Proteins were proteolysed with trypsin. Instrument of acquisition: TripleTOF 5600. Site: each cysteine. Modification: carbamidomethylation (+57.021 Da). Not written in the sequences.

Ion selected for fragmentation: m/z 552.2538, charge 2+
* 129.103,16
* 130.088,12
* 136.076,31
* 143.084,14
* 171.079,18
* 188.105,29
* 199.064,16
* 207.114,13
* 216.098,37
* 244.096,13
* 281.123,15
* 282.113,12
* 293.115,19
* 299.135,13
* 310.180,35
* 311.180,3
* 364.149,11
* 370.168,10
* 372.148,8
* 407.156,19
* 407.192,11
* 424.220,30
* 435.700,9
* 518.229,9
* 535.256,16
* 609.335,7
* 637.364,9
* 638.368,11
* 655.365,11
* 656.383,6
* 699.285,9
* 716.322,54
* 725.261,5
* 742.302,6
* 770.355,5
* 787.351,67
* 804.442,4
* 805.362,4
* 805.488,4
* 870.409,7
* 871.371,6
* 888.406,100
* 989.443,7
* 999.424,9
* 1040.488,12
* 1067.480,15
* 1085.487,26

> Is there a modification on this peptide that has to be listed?
The answer is no.

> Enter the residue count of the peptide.
Length: 9 residues.

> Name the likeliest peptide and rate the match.
NTTAYENYK
Probability correct: 99%
Next best: n/a

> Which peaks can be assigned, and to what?
| m/z | ion |
|---|---|
| 129.103 | y1-H2O |
| 130.088 | y1-NH3 |
| 136.076 | imm Y |
| 188.105 | a2 |
| 216.098 | b2 |
| 293.115 | int. YE |
| 299.135 | b3-H2O |
| 310.180 | y2 |
| 364.149 | int. AYE |
| 370.168 | b4-H2O |
| 407.156 | int. YEN |
| 407.192 | y3-NH3 |
| 424.220 | y3 |
| 435.700 | y7-H2O^2+ |
| 535.256 | y4-H2O |
| 699.285 | y5-NH3 |
| 716.322 | y5 |
| 787.351 | y6 |
| 870.409 | y7-H2O |
| 871.371 | y7-NH3 |
| 888.406 | y7 |
| 989.443 | y8 |

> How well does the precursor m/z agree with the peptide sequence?
The deviation from the calculated m/z of 552.2538 is -0.1 ppm.

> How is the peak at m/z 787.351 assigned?
The ion observed at m/z 787.351 is y6. It represents the last 6 residues (AYENYK), charge 1+.

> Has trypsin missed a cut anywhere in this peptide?
None were missed.